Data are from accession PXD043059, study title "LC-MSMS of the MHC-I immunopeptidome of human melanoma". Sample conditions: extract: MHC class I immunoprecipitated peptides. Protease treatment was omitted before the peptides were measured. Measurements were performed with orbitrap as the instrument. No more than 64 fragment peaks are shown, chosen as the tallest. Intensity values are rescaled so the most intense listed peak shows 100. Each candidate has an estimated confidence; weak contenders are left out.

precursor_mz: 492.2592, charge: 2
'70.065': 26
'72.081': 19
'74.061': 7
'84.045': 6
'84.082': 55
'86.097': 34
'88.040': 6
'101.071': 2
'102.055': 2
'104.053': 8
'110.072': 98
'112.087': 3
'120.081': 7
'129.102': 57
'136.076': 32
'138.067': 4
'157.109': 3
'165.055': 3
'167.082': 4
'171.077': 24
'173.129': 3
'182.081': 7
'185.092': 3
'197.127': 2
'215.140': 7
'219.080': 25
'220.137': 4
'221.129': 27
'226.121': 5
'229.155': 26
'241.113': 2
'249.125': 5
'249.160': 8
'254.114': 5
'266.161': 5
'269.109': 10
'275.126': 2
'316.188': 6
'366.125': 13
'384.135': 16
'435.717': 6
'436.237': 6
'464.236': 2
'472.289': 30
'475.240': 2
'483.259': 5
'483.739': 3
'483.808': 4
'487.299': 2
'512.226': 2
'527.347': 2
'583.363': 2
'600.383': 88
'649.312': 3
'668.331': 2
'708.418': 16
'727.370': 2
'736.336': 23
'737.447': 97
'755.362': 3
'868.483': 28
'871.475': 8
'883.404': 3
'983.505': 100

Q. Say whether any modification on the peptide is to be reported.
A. Modifications to report: none.

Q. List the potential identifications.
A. DMHKRSPL
Reliability: 99%

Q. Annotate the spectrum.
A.
983.505: precursor
110.072: imm. H
737.447: y(6)
600.383: y(5)
84.082: imm. K-NH3
86.097: imm. L/I
472.289: y(4)
868.483: y(7)
70.065: imm. P
229.155: y(2)
219.080: a(2)
384.135: b(3)
366.125: b(3)-H2O
269.109: internal MH
104.053: imm. M
316.188: y(3)
88.040: a(1)
266.161: internal HK
483.259: precursor-H2O++
167.082: internal SP-H2O
755.362: b(6)
185.092: internal SP
112.087: imm. R-NH3
727.370: a(6)
512.226: b(4)
241.113: internal MH-CO
668.331: b(5)
583.363: y(5)-NH3